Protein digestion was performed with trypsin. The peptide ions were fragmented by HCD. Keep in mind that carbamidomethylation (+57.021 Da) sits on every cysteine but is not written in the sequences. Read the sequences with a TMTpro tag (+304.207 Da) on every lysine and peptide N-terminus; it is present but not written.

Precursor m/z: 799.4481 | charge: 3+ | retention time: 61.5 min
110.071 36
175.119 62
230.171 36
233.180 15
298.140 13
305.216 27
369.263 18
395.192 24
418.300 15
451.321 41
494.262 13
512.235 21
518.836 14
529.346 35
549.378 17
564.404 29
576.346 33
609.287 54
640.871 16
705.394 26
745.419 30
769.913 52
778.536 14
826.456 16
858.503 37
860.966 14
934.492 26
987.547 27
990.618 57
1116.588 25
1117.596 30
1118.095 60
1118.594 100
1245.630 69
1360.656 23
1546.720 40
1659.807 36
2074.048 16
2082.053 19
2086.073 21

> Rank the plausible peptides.
KLGEDEEELSELQLR (very high)

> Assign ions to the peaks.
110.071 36 n/a
175.119 62 y1
230.171 36 n/a
233.180 15 n/a
298.140 13 n/a
305.216 27 cleaved tag
369.263 18 b1^2
395.192 24 n/a
418.300 15 n/a
451.321 41 n/a
494.262 13 n/a
512.235 21 n/a
518.836 14 b4^2
529.346 35 y4
549.378 17 n/a
564.404 29 n/a
576.346 33 b5^2
609.287 54 n/a
640.871 16 b6^2
705.394 26 b7^2
745.419 30 y6
769.913 52 b8^2
778.536 14 n/a
826.456 16 b9^2
858.503 37 y7
860.966 14 b10-H2O^2
934.492 26 b11^2
987.547 27 y8
990.618 57 n/a
1116.588 25 y9
1117.596 30 y9 M+1
1118.095 60 n/a
1118.594 100 n/a
1245.630 69 y10
1360.656 23 y11
1546.720 40 y13
1659.807 36 y14
2074.048 16 n/a
2082.053 19 n/a
2086.073 21 n/a

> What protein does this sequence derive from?
Zinc finger C3H1 domain-containing protein (ZFC3H1, O60293), residues 361 to 375.

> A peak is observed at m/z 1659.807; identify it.
m/z 1659.807, ion y14, the last 14 residues (LGEDEEELSELQLR), charge 1+.

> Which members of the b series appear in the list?
b1, b4, b5, b6, b7, b8, b9 and b11.

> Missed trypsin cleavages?
The number of missed sites is 1: after K1.